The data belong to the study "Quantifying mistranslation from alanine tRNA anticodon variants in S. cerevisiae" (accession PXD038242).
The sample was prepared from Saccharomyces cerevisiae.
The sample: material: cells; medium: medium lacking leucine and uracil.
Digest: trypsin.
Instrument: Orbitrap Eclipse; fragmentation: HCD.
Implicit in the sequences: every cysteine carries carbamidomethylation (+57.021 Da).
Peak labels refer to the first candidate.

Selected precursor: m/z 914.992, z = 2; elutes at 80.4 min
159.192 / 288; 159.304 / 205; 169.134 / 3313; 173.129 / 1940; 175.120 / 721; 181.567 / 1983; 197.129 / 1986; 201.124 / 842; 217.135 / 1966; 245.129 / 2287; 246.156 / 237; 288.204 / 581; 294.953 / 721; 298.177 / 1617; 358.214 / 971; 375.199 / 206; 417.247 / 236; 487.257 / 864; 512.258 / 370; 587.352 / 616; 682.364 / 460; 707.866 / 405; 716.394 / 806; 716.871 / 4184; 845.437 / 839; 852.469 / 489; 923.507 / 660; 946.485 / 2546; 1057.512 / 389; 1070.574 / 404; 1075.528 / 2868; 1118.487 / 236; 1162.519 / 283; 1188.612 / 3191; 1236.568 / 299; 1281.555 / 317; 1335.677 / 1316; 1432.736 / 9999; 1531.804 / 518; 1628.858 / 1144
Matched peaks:
y1 +R: 175.12
y2 +L: 288.20
y3 +E: 417.25
y4 +K[Acetyl]: 587.35
y5 +E: 716.39
y6 +E: 845.44
y7 +T: 946.49
y8 +E: 1075.53
y9 +L: 1188.61
y10 +F: 1335.68
y11 +P: 1432.74
y11(2+): 716.87
y12 +V: 1531.80
y13 +P: 1628.86
b2 +SI: 201.12
b3 +P: 298.18
y8-H2O: 1057.51
y11-H2O(2+): 707.87
a2: 173.13
int(PV-CO): 169.13
int(PV): 197.13
int(PF-CO): 217.14
int(PF): 245.13
int(PFL): 358.21
int(PFLE): 487.26
Candidate: SIPVPFLETEEK[Acetyl]ELR
Reliability: almost certain
Modifications: acetylation on K12 | Theoretical neutral mass: 1827.9618 Da | Matched intensity: 87% | Cleavages seen: 13 of 14 | Taxon: Saccharomyces cerevisiae